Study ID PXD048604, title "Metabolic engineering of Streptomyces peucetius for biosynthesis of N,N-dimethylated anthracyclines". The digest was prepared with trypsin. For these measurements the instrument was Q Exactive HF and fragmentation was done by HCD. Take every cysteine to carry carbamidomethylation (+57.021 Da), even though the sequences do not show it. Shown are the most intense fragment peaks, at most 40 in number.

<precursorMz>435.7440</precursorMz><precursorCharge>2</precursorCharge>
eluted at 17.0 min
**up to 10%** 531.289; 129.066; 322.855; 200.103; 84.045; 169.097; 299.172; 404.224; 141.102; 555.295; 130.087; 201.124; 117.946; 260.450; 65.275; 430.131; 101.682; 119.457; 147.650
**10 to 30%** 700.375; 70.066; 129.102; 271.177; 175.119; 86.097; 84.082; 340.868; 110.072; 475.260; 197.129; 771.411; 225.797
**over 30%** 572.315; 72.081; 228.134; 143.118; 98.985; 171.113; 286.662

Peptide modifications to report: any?
Modifications to report: none.

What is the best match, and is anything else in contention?
1) VAGAPATGAR (prob. 99%)

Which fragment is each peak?
572.32 [y6], 72.08 [Imm-V], 228.13 [b3], 143.12 [a2], 171.11 [b2], 286.66 [y6++], 700.38 [y8], 70.07 [Imm-P], 271.18 [a4], 175.12 [y1], 475.26 [y5], 771.41 [y9], 129.07 [internal AG], 200.10 [internal AGA], 169.10 [internal AP], 299.17 [b4], 404.22 [y4], 141.10 [internal AP-CO], 555.30 [y6-NH3]

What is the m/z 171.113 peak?
m/z 171.113, ion b2, the first 2 residues (VA), charge 1+.